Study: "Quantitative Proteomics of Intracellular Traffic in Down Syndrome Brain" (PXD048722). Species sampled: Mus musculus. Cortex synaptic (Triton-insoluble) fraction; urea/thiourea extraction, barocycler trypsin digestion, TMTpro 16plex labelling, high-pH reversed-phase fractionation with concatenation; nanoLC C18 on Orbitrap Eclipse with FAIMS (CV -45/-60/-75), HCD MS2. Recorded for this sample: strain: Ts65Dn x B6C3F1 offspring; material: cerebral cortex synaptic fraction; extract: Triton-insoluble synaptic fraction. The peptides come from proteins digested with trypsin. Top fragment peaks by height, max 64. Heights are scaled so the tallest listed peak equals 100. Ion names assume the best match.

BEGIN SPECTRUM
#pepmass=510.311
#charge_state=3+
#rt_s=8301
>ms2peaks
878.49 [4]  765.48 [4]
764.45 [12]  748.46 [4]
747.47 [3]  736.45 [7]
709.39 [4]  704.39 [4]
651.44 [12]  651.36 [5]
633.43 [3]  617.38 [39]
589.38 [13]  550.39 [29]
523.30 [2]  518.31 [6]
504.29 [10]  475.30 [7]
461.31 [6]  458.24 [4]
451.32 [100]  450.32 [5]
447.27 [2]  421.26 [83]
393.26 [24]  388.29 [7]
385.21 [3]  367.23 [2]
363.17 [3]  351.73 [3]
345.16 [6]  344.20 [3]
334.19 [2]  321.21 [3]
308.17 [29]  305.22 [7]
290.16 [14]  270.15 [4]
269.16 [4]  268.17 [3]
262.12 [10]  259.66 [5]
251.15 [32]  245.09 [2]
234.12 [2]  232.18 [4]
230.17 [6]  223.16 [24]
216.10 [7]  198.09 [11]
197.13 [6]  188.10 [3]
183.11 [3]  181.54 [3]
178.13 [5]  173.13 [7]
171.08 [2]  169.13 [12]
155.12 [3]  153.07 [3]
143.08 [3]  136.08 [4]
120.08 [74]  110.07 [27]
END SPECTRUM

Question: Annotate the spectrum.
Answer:
451.32 y1 +K(tmtpro)
550.39 y2 +V
651.44 y3 +T
765.48 y4 +N
251.15 b2 +HL
308.17 b3 +G
421.26 b4 +L
518.31 b5 +P
259.66 b5(2+)
617.38 b6 +V
764.45 b7 +F
878.49 b8 +N
633.43 y3-H2O
747.47 y4-H2O
748.46 y4-NH3
290.16 b3-H2O
223.16 a2
393.26 a4
589.38 a6
736.45 a7
169.13 int(PV-CO)
188.10 int(NT-CO)
197.13 int(PV)
198.09 int(NT-H2O)
216.10 int(NT)
234.12 int(FN-CO)
262.12 int(FN)
268.17 int(GLP)
344.20 int(PVF)
345.16 int(FNT-H2O)
363.17 int(FNT)
367.23 int(GLPV)
458.24 int(PVFN)
110.07 immonium H
120.08 immonium F
305.22 cleaved tag

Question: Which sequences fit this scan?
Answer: HLGLPVFNTVK(tmtpro) 99%

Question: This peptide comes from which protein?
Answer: Succinate--CoA ligase [ADP/GDP-forming] subunit alpha, mitochondrial (Suclg1, Q9WUM5), residues 95 to 105.

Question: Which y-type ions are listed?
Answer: y1, y2, y3 and y4.

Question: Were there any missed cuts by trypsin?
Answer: Missed sites: 0.